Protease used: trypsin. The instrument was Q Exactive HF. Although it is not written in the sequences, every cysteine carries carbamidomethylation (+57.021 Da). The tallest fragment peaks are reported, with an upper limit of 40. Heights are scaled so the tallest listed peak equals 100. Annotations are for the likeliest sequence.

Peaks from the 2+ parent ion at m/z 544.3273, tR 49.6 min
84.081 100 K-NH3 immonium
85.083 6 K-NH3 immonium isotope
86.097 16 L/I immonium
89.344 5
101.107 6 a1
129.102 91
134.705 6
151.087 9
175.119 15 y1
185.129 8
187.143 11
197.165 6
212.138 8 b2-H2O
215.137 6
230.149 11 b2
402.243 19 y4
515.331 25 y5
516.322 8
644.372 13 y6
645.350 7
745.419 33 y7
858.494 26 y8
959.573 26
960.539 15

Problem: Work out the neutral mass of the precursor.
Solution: In daltons, 1086.640, from (m/z − 1.00728) × 2.

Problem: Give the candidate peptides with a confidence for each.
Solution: {"KTITEIGGLR": 0.99}

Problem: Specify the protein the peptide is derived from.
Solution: Phosphoenolpyruvate carboxylase (ppc, Q04KL8, Streptococcus pneumoniae), residues 722 to 731.

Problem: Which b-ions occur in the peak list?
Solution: b2.

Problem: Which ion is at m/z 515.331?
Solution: The ion at m/z 515.331 is y5, corresponding to the last 5 residues (IGGLR), charge 1+.

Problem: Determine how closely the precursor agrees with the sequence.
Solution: Theory gives m/z 544.3271; the error is then +0.3 ppm.